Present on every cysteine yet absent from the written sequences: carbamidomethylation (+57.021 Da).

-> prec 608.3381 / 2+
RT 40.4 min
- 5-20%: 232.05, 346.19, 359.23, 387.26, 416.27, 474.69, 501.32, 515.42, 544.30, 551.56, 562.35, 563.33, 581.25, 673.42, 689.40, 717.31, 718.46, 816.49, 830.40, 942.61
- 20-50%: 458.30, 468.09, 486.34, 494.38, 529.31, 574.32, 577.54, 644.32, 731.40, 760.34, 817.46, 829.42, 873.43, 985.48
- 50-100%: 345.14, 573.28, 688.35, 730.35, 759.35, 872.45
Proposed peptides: {"TTALVGENAIAR": "about even", "TTALVGENALAR": "about even"}
Observed mass: 1214.662 Da
Assigned peaks, taking the likeliest candidate: 730.35 y7+ | 731.40 y7+ M+1 | 829.42 y8+ | 458.30 a5+ | 486.34 b5+ | 644.32 a7+ | 673.42 y6+ | 544.30 y5+ | 387.26 b4+ | 830.40 y8+ M+1 | 942.61 y9+ | 359.23 y3+

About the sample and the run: Taxonomy: Trypanosoma cruzi Dm28c. Enzymatic digestion was performed using trypsin. Acquisition was done on LTQ Orbitrap XL ETD. Fragment masses are of low resolution, good to about 0.5 m/z.